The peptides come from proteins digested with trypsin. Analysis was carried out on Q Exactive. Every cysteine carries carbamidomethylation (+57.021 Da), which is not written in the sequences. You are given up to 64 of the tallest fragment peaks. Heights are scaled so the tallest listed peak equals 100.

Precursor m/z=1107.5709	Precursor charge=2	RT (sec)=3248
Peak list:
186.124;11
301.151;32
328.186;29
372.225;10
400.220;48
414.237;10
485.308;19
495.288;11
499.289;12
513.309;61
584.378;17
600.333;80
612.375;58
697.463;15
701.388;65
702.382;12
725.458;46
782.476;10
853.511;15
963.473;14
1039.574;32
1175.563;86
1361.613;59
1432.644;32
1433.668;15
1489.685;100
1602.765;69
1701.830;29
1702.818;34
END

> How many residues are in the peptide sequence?
Residues: 21.

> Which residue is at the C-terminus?
K, that is, lysine.

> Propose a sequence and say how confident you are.
GKDVIVLGAGEPDFDTPENIK
How sure: 99%
Not ruled out: none found

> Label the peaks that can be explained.
b2: 186.124
b3: 301.151
int. DVI: 328.186
a4: 372.225
b4: 400.220
a5: 485.308
b5-H2O: 495.288
b5: 513.309
a6: 584.378
y5: 600.333
b6: 612.375
a7: 697.463
y6: 701.388
b7: 725.458
b8: 782.476
b9: 853.511
y8: 963.473
b11: 1039.574
y10: 1175.563
y12: 1361.613
y13: 1432.644
y14: 1489.685
y15: 1602.765
y16: 1701.830

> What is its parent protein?
Aminotransferase (aspC, Q57C18), residues 30 to 50.

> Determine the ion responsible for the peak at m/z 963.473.
Peak at m/z 963.473, assigned y8: the last 8 residues (FDTPENIK), charge 1+.

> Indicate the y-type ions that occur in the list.
y5, y6, y8, y10, y12, y13, y14, y15 and y16.